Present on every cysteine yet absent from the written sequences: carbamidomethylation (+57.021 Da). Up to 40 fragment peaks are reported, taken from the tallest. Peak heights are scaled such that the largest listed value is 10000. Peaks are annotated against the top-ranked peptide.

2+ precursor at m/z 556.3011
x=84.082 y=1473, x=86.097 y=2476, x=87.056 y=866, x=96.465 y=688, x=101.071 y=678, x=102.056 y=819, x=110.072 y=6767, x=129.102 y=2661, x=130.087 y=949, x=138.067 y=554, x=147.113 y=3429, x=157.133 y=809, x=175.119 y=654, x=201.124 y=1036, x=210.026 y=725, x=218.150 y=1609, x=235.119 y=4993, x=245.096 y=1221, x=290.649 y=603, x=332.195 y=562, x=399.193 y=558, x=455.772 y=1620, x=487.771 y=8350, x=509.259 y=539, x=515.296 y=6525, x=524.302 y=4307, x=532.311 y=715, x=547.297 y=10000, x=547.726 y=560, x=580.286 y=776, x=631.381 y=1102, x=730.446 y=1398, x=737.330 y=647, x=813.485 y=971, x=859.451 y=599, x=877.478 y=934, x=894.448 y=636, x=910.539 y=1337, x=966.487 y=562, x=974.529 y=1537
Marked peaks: y1 +K (147.113); y2 +A (218.150); y3 +N (332.195); y5 +LS (532.311); y6 +V (631.381); y7 +V (730.446); y8 +M[+15.9949] (877.478); y9 +P (974.529); y9 2+ (487.771); b2 +HP (235.119); b5 +M[+15.9949]VV (580.286); b5 2+ (290.649); b8 +LSN (894.448); y1-H2O (129.102); y1-NH3 (130.087); y2-NH3 (201.124); y8-CH4SO (813.485); y9-CH4SO (910.539); y9-CH4SO 2+ (455.772); precursor-CH4SO 2+ (524.302); precursor-H2O 2+ (547.297); int. PM[+15.9949] (245.096); immonium K-NH3 (84.082); immonium L/I (86.097); immonium N (87.056); immonium H (110.072)
Proposed peptide: HPM[+15.9949]VVLSNAK, 0.99
Modified residues: oxidation on M3
Elemental formula: C48H82N14O14S
Monoisotopic mass: 1110.5856 Da
Intensity explained: 81%
From protein: Lmn-1 (WBGene00204950, A0A2A6BL76)
Observed mass: 1110.588 Da

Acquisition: Organisms in this study: Caenorhabditis briggsae and Pristionchus pacificus. Gravid adult lysate immunoprecipitation; short SDS-PAGE run, in-gel trypsin digestion, StageTip desalting; nano-LC C18 94 min gradient on Q Exactive Plus, top 10 data-dependent acquisition, label-free quantification with MaxQuant. Recorded for this sample: material: whole animals (gravid adults); genotype: wild type; treatment: IgG control (rabbit IgG); time: adult; extract: immunoprecipitation. The digestion used trypsin. Instrument used: Q Exactive Plus. Fragmentation used: HCD.